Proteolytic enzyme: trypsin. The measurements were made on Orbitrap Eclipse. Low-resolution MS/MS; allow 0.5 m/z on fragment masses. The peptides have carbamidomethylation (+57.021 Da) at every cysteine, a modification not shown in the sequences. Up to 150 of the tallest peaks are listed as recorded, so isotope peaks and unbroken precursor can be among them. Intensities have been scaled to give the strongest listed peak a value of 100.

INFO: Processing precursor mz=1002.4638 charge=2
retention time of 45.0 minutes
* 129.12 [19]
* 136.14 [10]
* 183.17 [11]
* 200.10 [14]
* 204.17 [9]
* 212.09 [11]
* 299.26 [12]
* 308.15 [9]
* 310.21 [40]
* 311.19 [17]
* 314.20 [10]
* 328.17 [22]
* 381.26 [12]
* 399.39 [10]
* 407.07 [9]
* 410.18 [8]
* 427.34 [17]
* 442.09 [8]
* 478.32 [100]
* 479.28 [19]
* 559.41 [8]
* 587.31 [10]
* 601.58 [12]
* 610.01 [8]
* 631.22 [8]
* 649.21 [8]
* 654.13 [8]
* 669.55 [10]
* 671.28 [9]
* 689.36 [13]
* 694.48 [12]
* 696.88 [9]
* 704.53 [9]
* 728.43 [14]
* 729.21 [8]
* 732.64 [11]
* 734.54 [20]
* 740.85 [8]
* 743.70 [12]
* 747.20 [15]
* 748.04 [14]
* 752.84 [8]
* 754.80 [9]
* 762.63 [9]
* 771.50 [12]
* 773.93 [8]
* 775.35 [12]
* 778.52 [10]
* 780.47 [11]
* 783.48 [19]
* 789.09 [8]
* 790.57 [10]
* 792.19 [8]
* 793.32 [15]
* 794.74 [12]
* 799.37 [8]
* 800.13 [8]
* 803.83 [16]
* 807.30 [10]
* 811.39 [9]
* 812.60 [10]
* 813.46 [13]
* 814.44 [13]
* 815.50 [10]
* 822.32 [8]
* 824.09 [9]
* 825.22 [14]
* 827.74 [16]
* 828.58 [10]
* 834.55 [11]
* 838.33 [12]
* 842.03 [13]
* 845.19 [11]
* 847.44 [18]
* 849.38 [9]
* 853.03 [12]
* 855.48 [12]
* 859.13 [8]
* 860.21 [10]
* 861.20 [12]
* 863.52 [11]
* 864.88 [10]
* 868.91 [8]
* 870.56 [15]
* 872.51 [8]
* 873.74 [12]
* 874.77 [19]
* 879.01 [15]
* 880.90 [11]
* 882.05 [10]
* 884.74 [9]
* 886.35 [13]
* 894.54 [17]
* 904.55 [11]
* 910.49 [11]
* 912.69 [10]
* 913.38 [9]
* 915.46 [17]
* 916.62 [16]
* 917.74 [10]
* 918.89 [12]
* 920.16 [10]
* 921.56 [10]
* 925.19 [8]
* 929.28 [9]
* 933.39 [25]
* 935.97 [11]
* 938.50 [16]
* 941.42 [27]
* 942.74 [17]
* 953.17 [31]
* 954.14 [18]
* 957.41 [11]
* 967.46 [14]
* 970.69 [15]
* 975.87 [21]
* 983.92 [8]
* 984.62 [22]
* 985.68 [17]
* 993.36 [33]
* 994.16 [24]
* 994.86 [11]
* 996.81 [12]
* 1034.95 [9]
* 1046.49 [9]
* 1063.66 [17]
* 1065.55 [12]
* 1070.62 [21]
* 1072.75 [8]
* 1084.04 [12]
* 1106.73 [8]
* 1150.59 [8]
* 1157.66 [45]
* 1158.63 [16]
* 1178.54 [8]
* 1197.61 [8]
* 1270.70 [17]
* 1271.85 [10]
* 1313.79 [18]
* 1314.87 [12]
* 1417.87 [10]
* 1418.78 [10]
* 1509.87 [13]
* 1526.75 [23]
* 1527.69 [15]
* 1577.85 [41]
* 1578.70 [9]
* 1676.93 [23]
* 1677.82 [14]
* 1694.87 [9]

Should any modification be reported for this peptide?
Negative.

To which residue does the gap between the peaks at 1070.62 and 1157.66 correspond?
The step is 87.04; serine (S) has residue mass 87.03 and matches it.

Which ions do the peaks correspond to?
y2 310.21, y3 381.26, y4 478.32, y6 694.48, y8 941.42, y9 1070.62, y10 1157.66, y11 1270.70, y12 1417.87, y13 1577.85, b2 200.10, b3 328.17, b4 427.34, b5 587.31, b6 734.54, b7 847.44, b9 1063.66, b10 1150.59, b13 1526.75, b15 1694.87, b2-NH3 183.17, a4 399.39, a5 559.41, y14 or b15-H2O 1676.93, p-H2O 2+ 993.36, immonium Y 136.14, y4 isotope 479.28, y10 isotope 1158.63, y11 isotope 1271.85, y12 isotope 1418.78, b13 isotope 1527.69, y13 isotope 1578.70

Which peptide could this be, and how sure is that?
KAQVCFLSESCSEPAYK
How sure: very strong

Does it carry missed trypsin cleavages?
The count is 1, after K1.

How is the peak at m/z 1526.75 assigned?
m/z 1526.75 is due to b13, that is, the first 13 residues (KAQVCFLSESCSE), charge 1+.

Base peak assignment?
You are looking at y4 at m/z 478.32, which corresponds to the last 4 residues (PAYK), charge 1+.